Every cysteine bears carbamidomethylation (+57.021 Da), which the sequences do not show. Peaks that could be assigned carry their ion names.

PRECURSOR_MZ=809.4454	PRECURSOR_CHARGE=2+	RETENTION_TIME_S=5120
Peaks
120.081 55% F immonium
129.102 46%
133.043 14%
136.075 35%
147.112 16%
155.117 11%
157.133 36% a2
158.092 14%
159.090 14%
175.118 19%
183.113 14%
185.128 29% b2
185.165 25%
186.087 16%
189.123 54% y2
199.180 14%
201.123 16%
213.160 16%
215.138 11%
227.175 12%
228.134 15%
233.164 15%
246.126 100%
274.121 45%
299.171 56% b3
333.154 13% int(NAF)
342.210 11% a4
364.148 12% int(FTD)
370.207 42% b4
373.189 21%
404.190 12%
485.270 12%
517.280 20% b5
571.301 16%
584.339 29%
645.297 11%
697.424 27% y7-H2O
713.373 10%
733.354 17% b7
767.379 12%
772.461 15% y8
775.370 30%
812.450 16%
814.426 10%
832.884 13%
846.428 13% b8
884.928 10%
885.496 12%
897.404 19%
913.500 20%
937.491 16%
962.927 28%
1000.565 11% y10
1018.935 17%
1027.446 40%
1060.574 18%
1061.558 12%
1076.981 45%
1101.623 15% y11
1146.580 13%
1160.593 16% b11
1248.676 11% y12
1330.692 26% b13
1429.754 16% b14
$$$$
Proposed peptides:
#1 AINAFTDIGKELGVIG [99%]
Molecular formula: C73H120N18O23
Calculated monoisotopic mass: 1616.8774 Da
Error: -0.7 ppm
Bonds covered: 10 of 15
Species: Nasonia vitripennis

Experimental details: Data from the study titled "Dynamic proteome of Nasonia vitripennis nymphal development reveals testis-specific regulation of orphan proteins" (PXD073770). Sample from Nasonia vitripennis. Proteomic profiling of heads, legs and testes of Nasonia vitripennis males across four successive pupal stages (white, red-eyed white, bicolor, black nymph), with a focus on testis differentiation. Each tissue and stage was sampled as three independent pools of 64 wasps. Proteins were proteolysed with trypsin. The instrument used was Q Exactive HF.